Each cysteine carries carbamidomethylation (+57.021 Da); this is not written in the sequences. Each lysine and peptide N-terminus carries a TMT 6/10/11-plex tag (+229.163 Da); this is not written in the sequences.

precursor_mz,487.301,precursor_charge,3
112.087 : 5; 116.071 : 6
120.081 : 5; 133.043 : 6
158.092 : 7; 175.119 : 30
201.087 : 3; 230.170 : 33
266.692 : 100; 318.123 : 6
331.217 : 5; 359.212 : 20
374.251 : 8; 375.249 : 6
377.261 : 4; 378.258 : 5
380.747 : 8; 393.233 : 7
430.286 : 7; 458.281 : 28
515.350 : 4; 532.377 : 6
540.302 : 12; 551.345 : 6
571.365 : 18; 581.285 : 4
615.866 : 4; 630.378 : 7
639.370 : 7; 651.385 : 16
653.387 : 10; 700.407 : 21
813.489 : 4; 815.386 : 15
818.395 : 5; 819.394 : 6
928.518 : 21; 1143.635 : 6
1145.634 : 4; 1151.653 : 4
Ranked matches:
1. EVIEIDKR | 99%
Modifications: only the fixed ones; Explained intensity: 69%; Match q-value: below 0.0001; Protein's organism: Drosophila melanogaster
Peak labels: 266.692 [y2^2], 230.170 [intact tag], 175.119 [y1], 458.281 [b2], 700.407 [b4], 928.518 [b6], 359.212 [b1], 571.365 [b3], 380.747 [y4^2], 430.286 [a2], 630.378 [y3-NH3], 158.092 [y1-NH3], 532.377 [y2], 551.345 [y7^2], 112.087 [Imm-R-NH3], 331.217 [a1], 515.350 [y2-NH3], 813.489 [b5]

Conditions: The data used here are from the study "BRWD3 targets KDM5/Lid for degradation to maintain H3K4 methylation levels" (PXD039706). The sample was obtained from Drosophila melanogaster. Conditions of this sample: material: embryos; time: 18-24 h after egg laying; extract: anti-HA immunoprecipitation; mixed conditions: BRWD3-HA IP and Oregon-R control IP, 3 replicates each. Peptides were generated by digestion with trypsin. The fragmentation method was HCD, and the measurements were made on Orbitrap Fusion.